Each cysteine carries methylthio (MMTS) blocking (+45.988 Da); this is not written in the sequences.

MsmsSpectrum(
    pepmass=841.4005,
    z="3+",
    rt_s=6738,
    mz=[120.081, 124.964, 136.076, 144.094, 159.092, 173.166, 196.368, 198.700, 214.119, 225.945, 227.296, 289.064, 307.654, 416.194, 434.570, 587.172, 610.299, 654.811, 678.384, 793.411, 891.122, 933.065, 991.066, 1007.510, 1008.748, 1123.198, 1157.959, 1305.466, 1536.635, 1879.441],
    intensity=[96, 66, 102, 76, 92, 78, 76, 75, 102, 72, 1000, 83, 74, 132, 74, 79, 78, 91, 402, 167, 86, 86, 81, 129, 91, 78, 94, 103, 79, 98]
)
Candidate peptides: {"GGVMAVADGVSGWAEQDVDPSLFSK": "60%"}
Annotation:
imm. F 120.08
imm. W 159.09
b3 214.12
b5 416.19
y6 678.38
y7 793.41
y9 1007.51

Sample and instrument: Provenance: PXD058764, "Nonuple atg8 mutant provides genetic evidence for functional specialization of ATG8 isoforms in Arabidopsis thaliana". Sample from Arabidopsis thaliana. Sample details: strain: Col-0; material: seedlings, 7-day-old; extract: streptavidin pull-down of biotinylated proteins, on-bead trypsin digest. The enzyme used for digestion was trypsin. The instrument in this experiment was Orbitrap Exploris 480; ions were fragmented by HCD.